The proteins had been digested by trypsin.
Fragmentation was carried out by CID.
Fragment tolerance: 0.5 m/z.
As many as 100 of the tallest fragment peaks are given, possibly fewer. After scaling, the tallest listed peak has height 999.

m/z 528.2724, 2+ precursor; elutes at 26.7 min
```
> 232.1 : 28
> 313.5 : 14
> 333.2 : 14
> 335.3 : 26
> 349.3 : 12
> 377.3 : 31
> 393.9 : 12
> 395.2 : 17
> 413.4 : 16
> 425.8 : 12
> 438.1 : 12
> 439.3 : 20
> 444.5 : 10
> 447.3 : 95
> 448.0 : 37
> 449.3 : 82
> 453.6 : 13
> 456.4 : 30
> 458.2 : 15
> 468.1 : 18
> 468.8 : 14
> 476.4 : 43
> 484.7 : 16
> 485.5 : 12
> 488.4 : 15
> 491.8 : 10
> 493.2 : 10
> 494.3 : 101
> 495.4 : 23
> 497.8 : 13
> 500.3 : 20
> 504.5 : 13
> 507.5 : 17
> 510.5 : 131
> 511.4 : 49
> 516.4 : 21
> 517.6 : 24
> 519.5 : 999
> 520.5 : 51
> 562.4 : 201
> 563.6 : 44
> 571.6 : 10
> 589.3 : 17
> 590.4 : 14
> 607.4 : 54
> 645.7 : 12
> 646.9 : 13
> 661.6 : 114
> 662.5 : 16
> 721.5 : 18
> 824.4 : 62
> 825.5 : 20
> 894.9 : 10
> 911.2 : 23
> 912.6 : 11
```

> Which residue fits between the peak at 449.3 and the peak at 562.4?
The spacing comes out at 113.1. That corresponds to leucine or isoleucine (L/I), residue mass 113.1.

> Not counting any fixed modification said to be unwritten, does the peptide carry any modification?
No reportable modification.

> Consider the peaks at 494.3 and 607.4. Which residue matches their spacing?
The residue matching the gap of 113.1 is leucine or isoleucine (L/I), residue mass 113.1.

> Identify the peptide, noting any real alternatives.
#1 SGSYVLNSTK (0.99)

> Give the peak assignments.
232.1 b3, 335.3 y3, 377.3 b4-H2O, 447.3 y8-H2O²⁺, 449.3 y4, 456.4 y8²⁺, 494.3 b5, 495.4 b5 M+1, 519.5 p-H2O²⁺, 562.4 y5, 563.6 y5 M+1, 607.4 b6, 661.6 y6, 662.5 y6 M+1, 824.4 y7, 825.5 y7 M+1